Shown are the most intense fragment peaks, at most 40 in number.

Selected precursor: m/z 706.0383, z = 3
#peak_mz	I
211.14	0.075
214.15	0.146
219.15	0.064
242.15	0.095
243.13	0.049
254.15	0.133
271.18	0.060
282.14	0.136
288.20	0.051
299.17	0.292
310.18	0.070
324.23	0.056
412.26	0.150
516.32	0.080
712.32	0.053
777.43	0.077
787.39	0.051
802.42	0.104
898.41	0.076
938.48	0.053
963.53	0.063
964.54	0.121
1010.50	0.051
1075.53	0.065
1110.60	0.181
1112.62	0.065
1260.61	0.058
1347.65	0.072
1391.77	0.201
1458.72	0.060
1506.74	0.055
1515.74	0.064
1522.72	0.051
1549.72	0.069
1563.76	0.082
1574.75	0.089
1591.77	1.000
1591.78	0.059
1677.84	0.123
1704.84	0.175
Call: [Carbamidomethyl]-IAGLIPFSGQC[Carbamidomethyl]ITHFEIR [75%]
Marked peaks: y13 at 1591.77, b3 at 299.17, y14 at 1704.84, b4 at 412.26, a2 at 214.15, y6 at 802.42, b2 at 242.15, y13-NH3 at 1574.75, internal IP at 211.14, y11 at 1347.65, y8 at 1075.53, a3 at 271.18, y10 at 1260.61, internal LIP at 324.23, y13-H2O(2+) at 787.39, y2 at 288.20, internal EI at 243.13

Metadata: The specimen is from Flavobacterium johnsoniae. Sample conditions: strain: CJ1827 (streptomycin-resistant derivative of ATCC 17061); material: cell lysate; medium: Casitone Yeast Extract (CYE); extract: anti-GFP co-immunoprecipitation after DSSO cross-linking. Proteolytic enzyme: trypsin. Source instrument: Q Exactive Plus. Where isotope peaks gave a fragment's charge, it was converted to its singly charged m/z.